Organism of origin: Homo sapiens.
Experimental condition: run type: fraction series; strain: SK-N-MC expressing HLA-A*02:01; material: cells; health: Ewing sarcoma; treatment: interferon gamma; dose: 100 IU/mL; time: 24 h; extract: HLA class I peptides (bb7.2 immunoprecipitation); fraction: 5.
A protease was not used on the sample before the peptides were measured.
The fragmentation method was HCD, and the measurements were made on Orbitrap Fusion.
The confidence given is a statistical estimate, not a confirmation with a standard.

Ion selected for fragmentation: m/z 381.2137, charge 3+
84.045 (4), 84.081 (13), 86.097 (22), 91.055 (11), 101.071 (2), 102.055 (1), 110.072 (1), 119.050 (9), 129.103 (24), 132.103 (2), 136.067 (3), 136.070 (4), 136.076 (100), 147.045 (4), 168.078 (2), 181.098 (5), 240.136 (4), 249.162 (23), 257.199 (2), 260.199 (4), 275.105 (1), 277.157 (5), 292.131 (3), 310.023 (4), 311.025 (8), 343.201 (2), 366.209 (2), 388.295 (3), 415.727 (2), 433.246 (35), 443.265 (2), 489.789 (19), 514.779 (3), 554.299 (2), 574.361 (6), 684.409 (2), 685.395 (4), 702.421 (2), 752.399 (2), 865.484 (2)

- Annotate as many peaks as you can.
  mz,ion
84.045,immonium E-H2O
84.081,immonium K-NH3
86.097,immonium L/I
101.071,immonium Q
102.055,immonium E
132.103,y1
136.076,immonium Y
249.162,a2
257.199,int KK
260.199,y2
277.157,b2
292.131,int YQ
343.201,y6-NH3++
388.295,y3
433.246,y7++
443.265,int GEKK
489.789,y8++
574.361,y5
684.409,y6-H2O
685.395,y6-NH3
702.421,y6
865.484,y7

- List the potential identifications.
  {"YLYQGEKKL": 0.99}

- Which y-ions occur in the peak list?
  y1, y2, y3, y5, y6, y7 and y8.